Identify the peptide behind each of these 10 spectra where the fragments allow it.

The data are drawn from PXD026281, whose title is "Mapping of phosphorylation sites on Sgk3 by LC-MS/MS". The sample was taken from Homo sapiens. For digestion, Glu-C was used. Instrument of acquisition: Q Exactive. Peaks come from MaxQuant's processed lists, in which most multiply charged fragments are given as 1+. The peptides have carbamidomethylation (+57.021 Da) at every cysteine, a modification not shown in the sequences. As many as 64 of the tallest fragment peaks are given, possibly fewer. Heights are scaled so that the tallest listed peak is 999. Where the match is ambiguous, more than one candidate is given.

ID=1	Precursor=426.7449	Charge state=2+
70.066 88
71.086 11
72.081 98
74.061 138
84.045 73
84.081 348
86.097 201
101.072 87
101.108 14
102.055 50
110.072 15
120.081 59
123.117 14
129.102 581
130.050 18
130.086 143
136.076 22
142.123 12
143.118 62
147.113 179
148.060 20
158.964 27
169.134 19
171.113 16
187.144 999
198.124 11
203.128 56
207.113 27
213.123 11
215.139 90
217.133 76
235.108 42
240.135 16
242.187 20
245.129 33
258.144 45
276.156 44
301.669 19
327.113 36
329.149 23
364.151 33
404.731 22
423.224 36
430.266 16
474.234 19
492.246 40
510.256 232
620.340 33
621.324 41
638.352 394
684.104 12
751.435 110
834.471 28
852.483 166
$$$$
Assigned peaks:
mz,ion
187.144,a2
129.102,y1-H2O
638.352,y5
84.081,imm K-NH3
510.256,y4
86.097,imm L/I
147.113,y1
852.483,parent
130.086,y1-NH3
74.061,a1
751.435,y6
215.139,b2
84.045,imm E-H2O
120.081,imm F
102.055,imm E
258.144,y2-H2O
276.156,y2
235.108,int(SF)
621.324,y5-NH3
492.246,y4-H2O
423.224,y3
364.151,int(SFE)
620.340,y5-H2O
207.113,int(SF-CO)
242.187,int(LK)
430.266,b4
101.108,imm K
Assignment: TLKSFEK, 90%

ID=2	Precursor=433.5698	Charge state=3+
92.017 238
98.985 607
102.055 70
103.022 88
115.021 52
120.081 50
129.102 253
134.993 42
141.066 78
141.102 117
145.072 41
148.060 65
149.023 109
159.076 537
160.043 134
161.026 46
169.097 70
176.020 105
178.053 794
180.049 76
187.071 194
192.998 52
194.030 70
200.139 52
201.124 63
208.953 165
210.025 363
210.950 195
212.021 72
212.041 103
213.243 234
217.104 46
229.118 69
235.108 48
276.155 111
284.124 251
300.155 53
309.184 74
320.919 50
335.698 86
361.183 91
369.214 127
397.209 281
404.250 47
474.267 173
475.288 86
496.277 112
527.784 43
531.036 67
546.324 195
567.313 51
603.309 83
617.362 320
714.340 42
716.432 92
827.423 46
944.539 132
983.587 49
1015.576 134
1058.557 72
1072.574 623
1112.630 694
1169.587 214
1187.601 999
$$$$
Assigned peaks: no assignments
Assignment: none found

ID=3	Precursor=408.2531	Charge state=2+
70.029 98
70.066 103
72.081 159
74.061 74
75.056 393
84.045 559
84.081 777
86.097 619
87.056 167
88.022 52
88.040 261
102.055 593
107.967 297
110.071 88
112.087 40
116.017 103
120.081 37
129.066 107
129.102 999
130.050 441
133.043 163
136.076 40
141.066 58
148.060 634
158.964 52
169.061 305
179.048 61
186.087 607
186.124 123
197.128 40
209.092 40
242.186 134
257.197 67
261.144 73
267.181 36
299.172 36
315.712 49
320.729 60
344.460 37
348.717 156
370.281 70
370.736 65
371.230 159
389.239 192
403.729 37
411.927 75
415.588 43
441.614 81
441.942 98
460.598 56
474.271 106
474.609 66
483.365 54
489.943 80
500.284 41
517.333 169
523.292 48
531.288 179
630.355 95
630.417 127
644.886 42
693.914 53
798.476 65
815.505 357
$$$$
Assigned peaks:
mz,ion
84.081,imm K-NH3
148.060,y1
86.097,imm L/I
186.087,b2
102.055,imm E
84.045,imm E-H2O
130.050,y1-H2O
169.061,b2-NH3
389.239,y3
517.333,y4
371.230,y3-H2O
630.417,y5
261.144,y2
370.281,int(IKK)
370.736,y6-H2O^2+
483.365,int(IKKL)
315.712,y5^2+
299.172,b3
Assignment: GQIKKLE, 95%

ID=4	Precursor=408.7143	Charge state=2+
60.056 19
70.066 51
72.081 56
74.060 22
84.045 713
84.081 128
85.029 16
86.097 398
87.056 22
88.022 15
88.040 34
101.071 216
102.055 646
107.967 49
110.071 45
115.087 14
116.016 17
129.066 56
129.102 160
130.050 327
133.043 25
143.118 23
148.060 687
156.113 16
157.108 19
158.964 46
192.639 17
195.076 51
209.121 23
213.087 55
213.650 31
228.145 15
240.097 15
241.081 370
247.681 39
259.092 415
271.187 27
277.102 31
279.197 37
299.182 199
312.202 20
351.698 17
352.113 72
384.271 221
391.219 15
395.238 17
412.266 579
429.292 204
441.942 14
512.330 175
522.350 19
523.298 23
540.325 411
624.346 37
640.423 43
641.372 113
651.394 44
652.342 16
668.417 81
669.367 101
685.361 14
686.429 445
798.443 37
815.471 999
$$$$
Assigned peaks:
mz,ion
84.045,imm E-H2O
148.060,y1
102.055,imm E
412.266,b4
259.092,y2-H2O
540.325,b5
86.097,imm L/I
130.050,y1-H2O
384.271,a4
101.071,imm Q
299.182,b3
512.330,a5
641.372,a6
669.367,b6
277.102,y2
271.187,a3
523.298,b5-NH3
395.238,b4-NH3
652.342,b6-NH3
228.145,b2
Assignment: RAALQEE, 90%

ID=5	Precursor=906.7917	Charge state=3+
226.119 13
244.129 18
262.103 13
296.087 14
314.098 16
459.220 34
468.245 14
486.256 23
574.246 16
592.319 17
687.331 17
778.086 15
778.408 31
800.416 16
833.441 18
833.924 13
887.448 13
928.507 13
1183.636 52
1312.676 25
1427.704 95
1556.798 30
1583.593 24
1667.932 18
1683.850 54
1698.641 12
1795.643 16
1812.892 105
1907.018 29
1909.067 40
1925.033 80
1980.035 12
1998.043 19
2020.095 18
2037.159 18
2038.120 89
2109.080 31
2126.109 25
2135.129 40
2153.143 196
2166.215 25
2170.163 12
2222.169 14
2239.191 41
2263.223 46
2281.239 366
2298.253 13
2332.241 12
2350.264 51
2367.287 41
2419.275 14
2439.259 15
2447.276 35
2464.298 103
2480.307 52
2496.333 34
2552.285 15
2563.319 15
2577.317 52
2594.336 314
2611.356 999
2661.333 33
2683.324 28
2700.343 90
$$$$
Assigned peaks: no assignments
Assignment: not identified

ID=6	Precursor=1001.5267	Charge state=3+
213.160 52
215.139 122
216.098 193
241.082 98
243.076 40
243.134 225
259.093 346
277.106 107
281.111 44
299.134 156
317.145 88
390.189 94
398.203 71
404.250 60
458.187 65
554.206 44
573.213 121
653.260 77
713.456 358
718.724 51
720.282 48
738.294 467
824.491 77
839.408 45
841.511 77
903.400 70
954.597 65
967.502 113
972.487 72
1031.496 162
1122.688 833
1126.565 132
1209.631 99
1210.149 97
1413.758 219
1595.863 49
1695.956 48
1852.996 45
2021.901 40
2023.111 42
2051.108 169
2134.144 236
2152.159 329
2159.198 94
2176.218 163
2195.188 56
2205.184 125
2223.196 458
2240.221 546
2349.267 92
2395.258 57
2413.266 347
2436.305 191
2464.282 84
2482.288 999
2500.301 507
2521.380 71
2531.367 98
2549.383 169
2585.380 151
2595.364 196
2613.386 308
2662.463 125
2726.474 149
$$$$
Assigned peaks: no assignments
Assignment: not identified

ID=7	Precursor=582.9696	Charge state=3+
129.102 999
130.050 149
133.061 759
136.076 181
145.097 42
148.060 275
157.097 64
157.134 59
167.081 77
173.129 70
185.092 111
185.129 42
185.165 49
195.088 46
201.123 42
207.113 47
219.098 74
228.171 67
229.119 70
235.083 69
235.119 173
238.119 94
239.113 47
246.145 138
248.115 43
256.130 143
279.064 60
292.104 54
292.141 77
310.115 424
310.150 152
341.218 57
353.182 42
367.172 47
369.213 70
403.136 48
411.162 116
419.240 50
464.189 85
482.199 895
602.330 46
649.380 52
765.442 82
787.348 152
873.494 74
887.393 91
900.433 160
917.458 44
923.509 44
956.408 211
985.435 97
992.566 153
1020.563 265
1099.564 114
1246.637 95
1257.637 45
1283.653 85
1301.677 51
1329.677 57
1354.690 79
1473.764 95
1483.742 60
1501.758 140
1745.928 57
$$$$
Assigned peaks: no assignments
Assignment: unidentified

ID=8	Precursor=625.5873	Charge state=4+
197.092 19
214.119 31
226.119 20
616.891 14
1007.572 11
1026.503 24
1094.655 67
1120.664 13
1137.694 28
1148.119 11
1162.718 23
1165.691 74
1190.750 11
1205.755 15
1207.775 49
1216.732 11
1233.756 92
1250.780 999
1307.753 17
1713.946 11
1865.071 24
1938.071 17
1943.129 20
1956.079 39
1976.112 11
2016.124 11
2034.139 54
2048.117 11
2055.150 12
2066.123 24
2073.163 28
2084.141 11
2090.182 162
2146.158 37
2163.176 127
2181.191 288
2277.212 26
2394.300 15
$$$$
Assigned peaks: no assignments
Assignment: no peptide assigned

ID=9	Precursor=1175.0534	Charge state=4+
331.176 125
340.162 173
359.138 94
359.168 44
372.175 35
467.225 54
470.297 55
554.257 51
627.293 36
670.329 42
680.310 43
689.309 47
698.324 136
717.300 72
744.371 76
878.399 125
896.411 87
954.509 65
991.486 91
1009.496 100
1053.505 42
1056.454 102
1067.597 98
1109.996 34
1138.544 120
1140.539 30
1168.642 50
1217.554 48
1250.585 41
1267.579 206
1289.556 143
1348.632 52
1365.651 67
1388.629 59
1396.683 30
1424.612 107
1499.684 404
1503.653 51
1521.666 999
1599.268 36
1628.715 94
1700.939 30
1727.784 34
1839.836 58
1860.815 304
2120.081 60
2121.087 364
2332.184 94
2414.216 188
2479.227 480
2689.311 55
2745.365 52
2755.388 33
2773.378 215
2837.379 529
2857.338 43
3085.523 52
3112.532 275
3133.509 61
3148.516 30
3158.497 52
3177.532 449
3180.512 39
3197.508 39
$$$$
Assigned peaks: no assignments
Assignment: no reliable match

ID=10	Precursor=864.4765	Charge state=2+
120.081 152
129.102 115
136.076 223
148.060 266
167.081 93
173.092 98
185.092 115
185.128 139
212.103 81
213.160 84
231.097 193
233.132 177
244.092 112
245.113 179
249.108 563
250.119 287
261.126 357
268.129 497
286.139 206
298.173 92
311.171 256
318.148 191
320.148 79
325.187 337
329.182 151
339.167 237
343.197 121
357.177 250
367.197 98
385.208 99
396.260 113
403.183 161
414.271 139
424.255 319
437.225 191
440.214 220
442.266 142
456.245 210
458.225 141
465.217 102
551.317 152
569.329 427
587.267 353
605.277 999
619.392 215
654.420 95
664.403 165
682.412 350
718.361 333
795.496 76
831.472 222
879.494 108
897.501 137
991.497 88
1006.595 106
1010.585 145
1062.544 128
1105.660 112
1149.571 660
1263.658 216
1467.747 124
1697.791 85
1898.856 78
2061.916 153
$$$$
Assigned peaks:
mz,ion
605.277,y6
249.108,y2
268.129,int(PST-H2O)
569.329,int(PSTVAL)
587.267,y6-H2O
325.187,b4-H2O
718.361,y7
424.255,b5-H2O
148.060,y1
357.177,int(PSTA)
456.245,int(PSTVA)
286.139,int(PST)
231.097,y2-H2O
403.183,y4-H2O
329.182,int(AGTV)
1010.585,b11
442.266,b5
458.225,int(PSTAT)
185.128,b2
414.271,a5
897.501,b10
343.197,b4
1105.660,b12-H2O
879.494,b10-H2O
385.208,int(TVPS)
320.148,y3
Assignment: LAGTVPSTVALLPSTATE, 99%